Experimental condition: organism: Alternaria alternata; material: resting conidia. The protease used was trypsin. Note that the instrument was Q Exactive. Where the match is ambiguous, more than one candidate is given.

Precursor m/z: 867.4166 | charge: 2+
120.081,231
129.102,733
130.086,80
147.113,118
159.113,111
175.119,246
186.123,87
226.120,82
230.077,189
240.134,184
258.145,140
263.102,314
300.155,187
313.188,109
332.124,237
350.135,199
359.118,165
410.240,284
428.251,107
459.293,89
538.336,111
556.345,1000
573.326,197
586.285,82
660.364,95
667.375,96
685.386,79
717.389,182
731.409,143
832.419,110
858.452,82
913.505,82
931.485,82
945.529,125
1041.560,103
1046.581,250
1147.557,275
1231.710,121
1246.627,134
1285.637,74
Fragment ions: {"120.08": "imm F", "129.10": "y1-H2O", "130.09": "y1-NH3", "147.11": "y1", "263.10": "b2", "300.16": "internal-AEV", "313.19": "internal-PSK", "332.12": "b3-H2O", "350.14": "b3", "410.24": "internal-PPSK", "459.29": "y4", "538.34": "y5-H2O", "556.35": "y5", "667.38": "y6-H2O", "685.39": "y6", "913.51": "y8", "1041.56": "y10", "1285.64": "y12"}
Rank 1: FDSVDEGAEVEPPSKK
Conf.: high
Modified residues: none
Formula: C75H116N18O29
Theoretical neutral mass: 1732.8156 Da
Intensity explained: 56%
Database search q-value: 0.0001
From protein: DnaJ-domain-containing protein (AA0117_g1533, A0A177E0B8)
Location: 166-181
Specificity: one end was not made by the enzyme